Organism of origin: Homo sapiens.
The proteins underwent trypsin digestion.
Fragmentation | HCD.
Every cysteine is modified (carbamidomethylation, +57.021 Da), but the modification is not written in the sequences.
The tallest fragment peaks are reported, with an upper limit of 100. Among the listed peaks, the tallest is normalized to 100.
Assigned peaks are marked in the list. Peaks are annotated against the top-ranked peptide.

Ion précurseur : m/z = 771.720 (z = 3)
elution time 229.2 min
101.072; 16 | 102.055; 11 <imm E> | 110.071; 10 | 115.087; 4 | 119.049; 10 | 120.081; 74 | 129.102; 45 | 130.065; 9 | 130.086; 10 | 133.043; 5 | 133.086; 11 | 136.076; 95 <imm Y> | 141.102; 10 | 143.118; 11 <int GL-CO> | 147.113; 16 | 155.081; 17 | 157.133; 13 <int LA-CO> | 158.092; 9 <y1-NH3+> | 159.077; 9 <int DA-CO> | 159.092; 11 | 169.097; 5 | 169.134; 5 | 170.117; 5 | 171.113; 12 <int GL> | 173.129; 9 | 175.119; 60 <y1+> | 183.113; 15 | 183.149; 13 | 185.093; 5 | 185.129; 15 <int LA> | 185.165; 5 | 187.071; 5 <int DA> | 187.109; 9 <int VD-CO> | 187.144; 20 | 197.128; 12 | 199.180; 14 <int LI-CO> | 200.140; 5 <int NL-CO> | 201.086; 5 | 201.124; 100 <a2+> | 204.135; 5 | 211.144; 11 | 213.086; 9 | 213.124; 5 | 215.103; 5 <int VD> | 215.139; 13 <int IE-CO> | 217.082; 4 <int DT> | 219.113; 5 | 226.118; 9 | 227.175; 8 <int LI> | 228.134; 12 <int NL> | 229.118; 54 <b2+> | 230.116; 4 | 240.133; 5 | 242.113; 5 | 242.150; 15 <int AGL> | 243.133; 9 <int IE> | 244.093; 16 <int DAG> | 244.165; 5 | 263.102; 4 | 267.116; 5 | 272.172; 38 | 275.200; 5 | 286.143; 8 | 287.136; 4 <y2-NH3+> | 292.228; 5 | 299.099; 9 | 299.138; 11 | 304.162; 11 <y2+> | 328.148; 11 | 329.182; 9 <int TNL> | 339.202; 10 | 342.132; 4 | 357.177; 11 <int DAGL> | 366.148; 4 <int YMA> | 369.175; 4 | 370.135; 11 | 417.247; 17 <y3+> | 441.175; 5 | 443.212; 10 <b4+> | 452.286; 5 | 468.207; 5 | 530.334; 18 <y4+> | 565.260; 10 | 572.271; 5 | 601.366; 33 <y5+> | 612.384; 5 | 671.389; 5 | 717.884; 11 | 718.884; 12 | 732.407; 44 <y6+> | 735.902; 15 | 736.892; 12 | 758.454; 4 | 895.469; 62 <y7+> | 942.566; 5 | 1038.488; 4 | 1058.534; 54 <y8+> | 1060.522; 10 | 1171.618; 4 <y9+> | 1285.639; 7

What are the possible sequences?
DIVDAGLAGDTNLYYMALIER, probability 0.99

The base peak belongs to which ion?
m/z 201.124 = a2+; the first 2 residues (DI), charge 1+, minus CO.

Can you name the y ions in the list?
y1, y2, y3, y4, y5, y6, y7, y8 and y9.

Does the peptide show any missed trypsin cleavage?
There are none.

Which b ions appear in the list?
b2 and b4.